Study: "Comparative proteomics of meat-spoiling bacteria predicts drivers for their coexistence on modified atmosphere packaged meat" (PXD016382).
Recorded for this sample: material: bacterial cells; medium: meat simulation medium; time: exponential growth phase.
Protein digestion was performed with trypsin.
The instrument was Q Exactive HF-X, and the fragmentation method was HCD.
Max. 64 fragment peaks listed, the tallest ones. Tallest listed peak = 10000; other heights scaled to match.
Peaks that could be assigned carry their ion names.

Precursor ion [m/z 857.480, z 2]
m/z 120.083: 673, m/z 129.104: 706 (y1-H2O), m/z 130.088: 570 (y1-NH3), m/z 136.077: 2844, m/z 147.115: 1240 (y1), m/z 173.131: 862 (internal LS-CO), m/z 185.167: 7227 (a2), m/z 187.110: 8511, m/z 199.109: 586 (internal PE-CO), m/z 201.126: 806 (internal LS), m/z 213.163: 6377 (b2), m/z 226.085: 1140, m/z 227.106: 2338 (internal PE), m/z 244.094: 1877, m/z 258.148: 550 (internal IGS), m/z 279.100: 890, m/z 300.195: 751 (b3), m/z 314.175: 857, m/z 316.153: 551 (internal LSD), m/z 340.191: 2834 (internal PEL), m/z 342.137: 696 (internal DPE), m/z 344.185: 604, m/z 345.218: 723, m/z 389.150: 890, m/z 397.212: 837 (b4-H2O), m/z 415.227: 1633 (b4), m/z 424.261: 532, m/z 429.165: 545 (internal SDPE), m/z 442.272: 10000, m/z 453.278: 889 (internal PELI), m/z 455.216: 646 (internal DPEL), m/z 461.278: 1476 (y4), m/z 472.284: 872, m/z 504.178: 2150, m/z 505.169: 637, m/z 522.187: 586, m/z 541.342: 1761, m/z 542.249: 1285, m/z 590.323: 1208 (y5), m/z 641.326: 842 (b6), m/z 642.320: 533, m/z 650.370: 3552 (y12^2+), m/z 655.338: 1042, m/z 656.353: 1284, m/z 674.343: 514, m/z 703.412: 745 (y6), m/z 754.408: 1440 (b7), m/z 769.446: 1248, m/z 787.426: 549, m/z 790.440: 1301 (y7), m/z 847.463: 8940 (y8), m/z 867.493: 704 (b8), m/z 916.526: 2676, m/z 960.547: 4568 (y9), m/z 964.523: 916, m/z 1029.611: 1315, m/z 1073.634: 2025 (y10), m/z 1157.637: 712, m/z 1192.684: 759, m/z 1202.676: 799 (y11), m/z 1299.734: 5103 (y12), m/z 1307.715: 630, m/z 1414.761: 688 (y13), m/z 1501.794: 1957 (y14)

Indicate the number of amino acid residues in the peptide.
Its length is 16 residues.

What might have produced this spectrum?
VLSDPELIGSIESNIK - very strong, 99%

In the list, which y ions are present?
y1, y4, y5, y6, y7, y8, y9, y10, y11, y12, y13 and y14.

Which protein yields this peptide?
Phosphoenolpyruvate-protein phosphotransferase (ptsP, A0A5F0N0H4, Carnobacterium divergens), residues 80 to 95.